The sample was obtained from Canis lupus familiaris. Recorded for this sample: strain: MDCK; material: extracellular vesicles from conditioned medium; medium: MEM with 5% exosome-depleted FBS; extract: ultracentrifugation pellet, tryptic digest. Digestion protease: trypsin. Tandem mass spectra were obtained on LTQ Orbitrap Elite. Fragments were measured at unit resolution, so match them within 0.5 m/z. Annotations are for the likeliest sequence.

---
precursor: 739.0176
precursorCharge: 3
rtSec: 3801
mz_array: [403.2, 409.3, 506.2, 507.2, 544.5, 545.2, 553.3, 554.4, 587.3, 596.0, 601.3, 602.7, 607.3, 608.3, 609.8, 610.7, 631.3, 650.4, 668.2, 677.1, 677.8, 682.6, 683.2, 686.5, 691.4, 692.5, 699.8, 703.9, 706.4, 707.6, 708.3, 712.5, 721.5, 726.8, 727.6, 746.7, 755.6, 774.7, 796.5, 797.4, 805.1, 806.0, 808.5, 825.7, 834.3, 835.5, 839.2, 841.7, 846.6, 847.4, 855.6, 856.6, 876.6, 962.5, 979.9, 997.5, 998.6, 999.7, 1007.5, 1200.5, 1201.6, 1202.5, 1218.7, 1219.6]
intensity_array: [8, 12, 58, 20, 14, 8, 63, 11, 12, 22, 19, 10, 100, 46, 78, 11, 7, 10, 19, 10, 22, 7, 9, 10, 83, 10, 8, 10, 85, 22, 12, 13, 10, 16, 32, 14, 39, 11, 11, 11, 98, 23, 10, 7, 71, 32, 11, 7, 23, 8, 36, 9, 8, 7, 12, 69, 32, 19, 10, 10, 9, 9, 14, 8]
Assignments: {"403.2": "b7²⁺", "409.3": "y3", "506.2": "y4", "507.2": "y4+i", "553.3": "b10²⁺", "607.3": "y5", "608.3": "y5+i", "609.8": "b11²⁺", "668.2": "b6", "691.4": "b12²⁺", "706.4": "y6", "707.6": "y6+i", "755.6": "b13²⁺", "774.7": "y13²⁺", "805.1": "b14²⁺", "834.3": "y7", "835.5": "y7+i", "855.6": "b15²⁺", "979.9": "y17²⁺", "997.5": "y8", "998.6": "y8+i"}
ID: C[Carbamidomethyl]PSSHVHANDIYQVTPAYR
Conf.: confident, 99%
Other contenders: none
Calculated mass: 2214.0276 Da | Matched intensity: 66% | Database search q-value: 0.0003 | From protein: Tubulointerstitial nephritis antigen like 1 (TINAGL1, A0A8C0P6B8) | Protein's organism: Canis lupus | Neutral mass: 2214.031 Da